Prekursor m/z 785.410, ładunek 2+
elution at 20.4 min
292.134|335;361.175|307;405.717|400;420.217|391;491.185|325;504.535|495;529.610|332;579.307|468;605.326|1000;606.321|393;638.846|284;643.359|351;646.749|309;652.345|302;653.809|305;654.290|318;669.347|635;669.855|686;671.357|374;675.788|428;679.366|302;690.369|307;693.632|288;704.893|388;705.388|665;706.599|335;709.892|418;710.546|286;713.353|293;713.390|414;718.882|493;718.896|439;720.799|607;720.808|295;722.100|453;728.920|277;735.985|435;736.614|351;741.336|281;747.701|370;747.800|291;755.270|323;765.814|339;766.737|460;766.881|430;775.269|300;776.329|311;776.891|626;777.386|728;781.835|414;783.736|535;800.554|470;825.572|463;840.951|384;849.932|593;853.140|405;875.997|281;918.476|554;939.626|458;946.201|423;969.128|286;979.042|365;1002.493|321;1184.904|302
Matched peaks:
- y3, 361.175
- b11++, 605.326
- b12++, 669.347
- b13-H2O++, 709.892
- b13++, 718.882
- prec-NH3++, 776.891
- y7-NH3, 777.386
- b9, 918.476
Call: SNTRFGIAAKYQVD
Probability correct: 0.85
Also possible: something unlisted - 0.15
Calculated mass: 1568.7947 Da; Matched intensity: 18%; Cleavages seen: 4 of 13; Source protein: Non-selective voltage-gated ion channel VDAC1 (Vdac1, Q60932); Location: 228-241; Organism: Mus musculus; Residues whose order the peaks leave open: S1-A9, K10-Y11

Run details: Source organism: Mus musculus. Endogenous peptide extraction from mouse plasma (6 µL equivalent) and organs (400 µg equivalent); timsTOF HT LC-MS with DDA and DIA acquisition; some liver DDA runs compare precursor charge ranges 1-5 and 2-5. Sample conditions: material: liver; extract: endogenous peptide extract. No protease step here; the peptides were measured undigested. Recorded on timsTOF HT.